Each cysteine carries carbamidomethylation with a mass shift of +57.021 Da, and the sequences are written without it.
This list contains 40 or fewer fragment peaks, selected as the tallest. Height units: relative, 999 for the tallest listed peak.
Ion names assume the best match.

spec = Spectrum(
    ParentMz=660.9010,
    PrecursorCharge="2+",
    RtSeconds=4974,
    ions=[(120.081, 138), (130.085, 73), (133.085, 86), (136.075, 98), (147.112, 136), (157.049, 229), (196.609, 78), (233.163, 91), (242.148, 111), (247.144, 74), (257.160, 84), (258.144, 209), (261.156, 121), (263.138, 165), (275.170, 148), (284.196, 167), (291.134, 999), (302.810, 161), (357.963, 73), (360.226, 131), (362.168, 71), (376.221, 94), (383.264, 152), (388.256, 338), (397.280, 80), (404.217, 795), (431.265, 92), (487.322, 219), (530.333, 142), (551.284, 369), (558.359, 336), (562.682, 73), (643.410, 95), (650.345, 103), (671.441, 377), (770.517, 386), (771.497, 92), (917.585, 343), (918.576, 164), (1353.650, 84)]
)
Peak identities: 291.134 b2, 404.217 b3, 770.517 y7, 671.441 y6, 551.284 b4, 917.585 y8, 388.256 y3, 558.359 y5, 487.322 y4, 258.144 y2-NH3, 284.196 internal-VLA, 263.138 a2, 383.264 internal-VLAV, 275.170 y2, 120.081 immonium F, 147.112 y1, 360.226 internal-VLF, 242.148 internal-LQ, 650.345 b5, 136.075 immonium Y, 376.221 a3, 431.265 internal-FVLA, 257.160 y2-H2O, 397.280 internal-LAVL, 247.144 internal-FV, 130.085 y1-NH3
Peptide: (fo)-YVLFVLAVLQK, 90%
Modifications: formylation on the N-terminus | Monoisotopic mass: 1319.7853 Da | Error: +1.6 ppm | Intensity explained: 80% | Measured neutral mass: 1319.787 Da

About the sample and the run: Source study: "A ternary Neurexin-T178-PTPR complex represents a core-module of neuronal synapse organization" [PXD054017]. Organisms in this study: Mus musculus and Rattus norvegicus. The digest was prepared with trypsin.